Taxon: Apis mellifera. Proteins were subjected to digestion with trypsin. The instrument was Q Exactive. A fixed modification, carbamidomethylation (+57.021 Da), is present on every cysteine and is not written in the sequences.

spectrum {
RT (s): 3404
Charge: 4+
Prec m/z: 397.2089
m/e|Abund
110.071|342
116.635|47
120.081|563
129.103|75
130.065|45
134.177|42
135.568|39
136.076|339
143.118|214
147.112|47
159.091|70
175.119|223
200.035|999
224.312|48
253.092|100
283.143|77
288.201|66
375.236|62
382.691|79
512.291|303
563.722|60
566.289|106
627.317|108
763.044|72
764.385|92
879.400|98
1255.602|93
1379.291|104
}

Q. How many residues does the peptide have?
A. 13 residues long.

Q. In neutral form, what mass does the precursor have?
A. Mass (neutral) 1584.806 Da, computed as (m/z − 1.00728) × 4.

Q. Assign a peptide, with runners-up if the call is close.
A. IGLFYLDHDHVTR
Conf.: very strong
Not ruled out: none

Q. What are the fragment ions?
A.
110.07 imm(H)
120.08 imm(F)
136.08 imm(Y)
143.12 a2
175.12 y1
253.09 int(DH)
375.24 y3
382.69 y6(2+)
512.29 y4
627.32 y5
764.39 y6
879.40 y7

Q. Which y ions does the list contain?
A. y1, y3, y4, y5, y6 and y7.

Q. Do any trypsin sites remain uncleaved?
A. The peptide contains none.

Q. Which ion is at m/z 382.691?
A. The peak at m/z 382.691 comes from y6(2+), that is, the last 6 residues (HDHVTR), charge 2+.

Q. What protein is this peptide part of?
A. 26S proteasome non-ATPase regulatory subunit 6 (552319, A0A7M7GXV2), residues 147 to 159.